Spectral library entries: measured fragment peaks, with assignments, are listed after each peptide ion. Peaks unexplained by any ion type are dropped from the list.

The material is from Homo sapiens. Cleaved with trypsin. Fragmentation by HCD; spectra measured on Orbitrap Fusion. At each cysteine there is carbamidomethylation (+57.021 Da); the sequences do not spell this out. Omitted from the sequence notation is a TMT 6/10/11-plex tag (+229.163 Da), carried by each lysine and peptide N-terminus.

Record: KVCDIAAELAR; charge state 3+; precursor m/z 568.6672
158.092=14 <y(1)-NH3+>
175.119=80 <y(1)+>
230.170=70 <tag ion>
294.218=14 <b(1)++>
359.240=23 <y(3)+>
481.281=100 <b(4)++>
537.824=24 <b(5)++>
573.341=38 <b(6)++>
608.860=46 <b(7)++>
630.357=22 <y(6)+>
673.382=96 <b(8)++>
729.923=39 <b(9)++>
743.442=52 <y(7)+>
Match probability: 0.99

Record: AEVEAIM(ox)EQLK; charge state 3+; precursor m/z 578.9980
102.055=3 <imm. E>
230.170=11 <tag ion>
259.074=5 <internal M(ox)E-H2O>
261.126=3 <internal IM(ox)>
277.085=12 <internal M(ox)E>
376.275=58 <y(1)+>
405.144=7 <internal M(ox)EQ>
430.251=6 <b(2)+>
489.359=46 <y(2)+>
529.318=12 <b(3)+>
557.663=8 <prec-CH4SO+++>
600.390=10 <y(3)-NH3+>
617.418=29 <y(3)+>
658.360=46 <b(4)+>
701.402=7 <a(5)+>
729.397=100 <b(5)+>
746.462=31 <y(4)+>
814.488=6 <a(6)+>
824.473=5 <b(6)-H2O+>
829.497=12 <y(5)-CH4SO+>
842.482=58 <b(6)+>
893.499=8 <y(5)+>
925.517=4 <b(7)-CH4SO+>
989.517=5 <b(7)+>
1118.556=5 <b(8)+>
Match probability: 0.99

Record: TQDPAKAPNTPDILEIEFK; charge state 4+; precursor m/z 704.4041
230.170=48 <tag ion>
376.276=84 <y(1)+>
523.344=87 <y(2)+>
574.303=32 <b(3)+>
585.846=32 <b(7)++>
652.387=59 <y(3)+>
741.920=38 <b(10)++>
765.472=36 <y(4)+>
847.960=100 <b(12)++>
904.504=63 <b(13)++>
961.045=24 <b(14)++>
1025.565=50 <b(15)++>
Match probability: 0.99

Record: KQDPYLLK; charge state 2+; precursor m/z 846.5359
230.170=41 <tag ion>
376.275=27 <y(1)+>
489.360=10 <y(2)+>
559.433=5 <a(1)+>
587.429=14 <b(1)+>
602.444=6 <y(3)+>
715.487=7 <b(2)+>
830.515=100 <b(3)+>
862.560=82 <y(5)+>
977.593=6 <y(6)+>
1090.629=5 <b(5)+>
1105.645=5 <y(7)+>
1203.714=8 <b(6)+>
1316.796=9 <b(7)+>
Match probability: 0.99